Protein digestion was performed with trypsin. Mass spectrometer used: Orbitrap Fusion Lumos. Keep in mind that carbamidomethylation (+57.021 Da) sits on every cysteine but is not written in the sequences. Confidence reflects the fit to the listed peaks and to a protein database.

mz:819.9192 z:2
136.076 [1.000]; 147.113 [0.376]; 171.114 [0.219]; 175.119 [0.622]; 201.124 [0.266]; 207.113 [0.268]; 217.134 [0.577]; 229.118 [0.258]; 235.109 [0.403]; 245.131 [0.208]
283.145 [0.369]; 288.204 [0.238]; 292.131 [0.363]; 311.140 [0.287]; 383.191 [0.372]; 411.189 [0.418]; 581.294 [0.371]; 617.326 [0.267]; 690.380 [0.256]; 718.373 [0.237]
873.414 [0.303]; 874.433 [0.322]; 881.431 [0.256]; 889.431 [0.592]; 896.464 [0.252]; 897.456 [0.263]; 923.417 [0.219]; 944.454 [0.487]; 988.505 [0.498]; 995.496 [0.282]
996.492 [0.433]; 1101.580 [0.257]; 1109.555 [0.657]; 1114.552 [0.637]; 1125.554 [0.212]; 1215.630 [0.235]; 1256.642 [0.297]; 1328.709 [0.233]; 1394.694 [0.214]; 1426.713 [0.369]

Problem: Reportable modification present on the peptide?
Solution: No reportable modification.

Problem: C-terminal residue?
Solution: Arginine, symbol R.

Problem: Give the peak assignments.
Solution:
175.119	y1
889.431	y7
988.505	y8
1101.580	y9
1215.630	y10
1328.709	y11
311.140	b2
283.145	a2
136.076	immonium Y

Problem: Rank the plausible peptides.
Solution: YFLNLVLVDEEER (0.99)

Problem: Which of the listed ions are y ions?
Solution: y1, y7, y8, y9, y10 and y11.

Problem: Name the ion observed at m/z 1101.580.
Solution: The peak at m/z 1101.580 is assigned to y9, which represents the last 9 residues (LVLVDEEER), charge 1+.

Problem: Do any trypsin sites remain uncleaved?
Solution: No site was missed.